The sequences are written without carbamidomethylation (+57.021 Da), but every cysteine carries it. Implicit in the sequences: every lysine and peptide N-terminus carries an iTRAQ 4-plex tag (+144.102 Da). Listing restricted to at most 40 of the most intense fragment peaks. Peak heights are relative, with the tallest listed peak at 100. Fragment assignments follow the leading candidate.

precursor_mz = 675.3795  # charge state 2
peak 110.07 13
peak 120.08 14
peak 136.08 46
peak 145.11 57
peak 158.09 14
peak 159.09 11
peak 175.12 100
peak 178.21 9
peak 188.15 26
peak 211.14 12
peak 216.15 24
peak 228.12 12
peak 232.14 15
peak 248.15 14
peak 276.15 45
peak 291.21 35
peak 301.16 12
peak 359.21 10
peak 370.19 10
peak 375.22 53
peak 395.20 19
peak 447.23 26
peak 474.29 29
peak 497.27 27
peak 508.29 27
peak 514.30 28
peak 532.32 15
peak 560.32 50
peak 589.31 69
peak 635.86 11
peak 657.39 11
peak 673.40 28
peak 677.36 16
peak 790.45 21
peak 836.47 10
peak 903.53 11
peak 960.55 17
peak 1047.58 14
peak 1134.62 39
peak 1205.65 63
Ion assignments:
175.12	y1
514.30	y4
677.36	y5
790.45	y6
903.53	y7
960.55	y8
1047.58	y9
1134.62	y10
216.15	b1
447.23	b4
560.32	b5
673.40	b6
836.47	b7
158.09	y1-NH3
497.27	y4-NH3
188.15	a1
532.32	a5
211.14	internal PL
136.08	imm Y
145.11	cleaved tag
Peptide: ASSGLLYPLER - almost certain
Mods: only the fixed ones
Elemental formula: C58[13C]3H100N15[15N]O18
Precursor mass error: -2.1 ppm
Cleavages seen: 8 of 10
Protein: FACT complex subunit SSRP1 (Ssrp1, Q08943)
Position in protein: 347-357
Species: Mus musculus
Order not shown by the fragments: P8-E10

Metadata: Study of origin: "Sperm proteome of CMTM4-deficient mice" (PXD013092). This one is from Mus musculus. Conditions of this sample: material: sperm; itraq mix: Cmtm4 knockout and wild type. Peptides were produced with trypsin as the protease. MS/MS acquired on Q Exactive.